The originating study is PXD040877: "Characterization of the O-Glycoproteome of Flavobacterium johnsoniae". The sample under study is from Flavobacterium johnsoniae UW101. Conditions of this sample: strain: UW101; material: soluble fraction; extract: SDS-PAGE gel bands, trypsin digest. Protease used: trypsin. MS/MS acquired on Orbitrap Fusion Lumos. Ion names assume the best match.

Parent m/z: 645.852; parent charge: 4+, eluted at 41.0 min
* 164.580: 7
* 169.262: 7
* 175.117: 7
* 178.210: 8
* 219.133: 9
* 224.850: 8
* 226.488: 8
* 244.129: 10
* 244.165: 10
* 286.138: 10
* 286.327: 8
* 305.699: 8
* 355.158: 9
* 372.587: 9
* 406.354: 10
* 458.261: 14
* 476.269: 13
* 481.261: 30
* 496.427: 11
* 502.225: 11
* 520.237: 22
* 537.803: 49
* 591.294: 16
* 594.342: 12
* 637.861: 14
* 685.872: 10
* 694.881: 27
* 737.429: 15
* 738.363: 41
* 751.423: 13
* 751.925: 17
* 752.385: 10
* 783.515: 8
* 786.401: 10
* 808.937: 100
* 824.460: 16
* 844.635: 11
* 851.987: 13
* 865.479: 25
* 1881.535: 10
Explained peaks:
mz,ion
219.133,y2
476.269,y4
591.294,y5
738.363,y6
824.460,b7
481.261,b8^2
537.803,b9^2
594.342,b10^2
637.861,b11^2
694.881,b13^2
751.423,b14^2
808.937,b15^2
865.479,b16^2
458.261,y4-18
685.872,b13-18^2
244.129,int DK
286.138,int GLD
520.237,int FDKE
751.925,b14^2+i
What it could be:
  EKRPEIAHLISGGLDLIFDKETV (almost certain)
Matched intensity: 69%
From protein: Aromatic amino acid hydroxylase (Fjoh_1902, A5FIM7)
Species: Flavobacterium johnsoniae